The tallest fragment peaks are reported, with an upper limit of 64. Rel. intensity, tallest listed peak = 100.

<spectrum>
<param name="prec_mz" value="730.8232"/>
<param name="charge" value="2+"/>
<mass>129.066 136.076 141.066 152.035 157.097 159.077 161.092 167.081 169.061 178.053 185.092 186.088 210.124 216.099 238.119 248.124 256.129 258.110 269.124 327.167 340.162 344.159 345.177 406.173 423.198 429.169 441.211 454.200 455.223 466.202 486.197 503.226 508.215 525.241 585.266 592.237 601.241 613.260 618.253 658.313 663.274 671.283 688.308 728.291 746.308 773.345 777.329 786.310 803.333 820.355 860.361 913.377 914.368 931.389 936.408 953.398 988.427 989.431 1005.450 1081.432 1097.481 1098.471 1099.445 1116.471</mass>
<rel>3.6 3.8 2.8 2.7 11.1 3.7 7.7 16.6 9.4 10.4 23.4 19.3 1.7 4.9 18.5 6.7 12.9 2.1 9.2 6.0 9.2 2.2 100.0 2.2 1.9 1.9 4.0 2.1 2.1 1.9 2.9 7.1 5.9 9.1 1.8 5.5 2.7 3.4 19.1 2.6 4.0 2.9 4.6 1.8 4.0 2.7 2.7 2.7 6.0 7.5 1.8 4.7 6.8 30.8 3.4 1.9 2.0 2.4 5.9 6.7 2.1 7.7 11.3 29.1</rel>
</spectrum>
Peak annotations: {"129.066": "internal-GA", "136.076": "immonium Y", "141.066": "internal-SA-H2O", "157.097": "internal-PS-CO", "159.077": "internal-SA", "161.092": "y_2", "167.081": "internal-PS-H2O", "169.061": "b_2-NH3", "185.092": "internal-PS", "186.088": "b_2", "238.119": "internal-PSA-H2O", "248.124": "y_3", "256.129": "internal-PSA", "269.124": "internal-PGN", "327.167": "y_4-H2O", "340.162": "b_4", "345.177": "y_4", "406.173": "internal-GNAY", "454.200": "b_5", "455.223": "y_5-H2O", "503.226": "internal-PGNAY", "508.215": "b_6-NH3", "525.241": "b_6", "618.253": "internal-PGNAYD", "658.313": "y_8", "671.283": "b_7-NH3", "688.308": "b_7", "773.345": "y_9", "786.310": "b_8-NH3", "803.333": "b_8", "860.361": "b_9", "913.377": "b_10-H2O", "914.368": "b_10-NH3", "931.389": "b_10", "936.408": "y_10", "989.431": "y_11-H2O", "1098.471": "b_12-H2O", "1099.445": "b_12-NH3", "1116.471": "b_12"}
Peptide call: GQPGNAYDGAGQPSAA
Estimated confidence: near certain, 99%
Could also be: none
Modified residues: none
Molecular formula: C60H89N19O24
Monoisotopic mass: 1459.6328 Da
Matched intensity: 83%
Bonds covered: 11 of 15
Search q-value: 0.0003
Species: Homo sapiens
Measured neutral mass: 1459.632 Da
Peptide ends: one end was not made by the enzyme
Residues the ladder does not order: G1-Q2, P3-G4, G11-Q12

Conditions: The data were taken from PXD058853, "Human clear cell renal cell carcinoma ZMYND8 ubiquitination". Organism of origin: Homo sapiens. enzyme=trypsin. Which instrument? LTQ Orbitrap Elite. Fragment peaks have been charge-reduced to 1+ wherever their charge could be determined.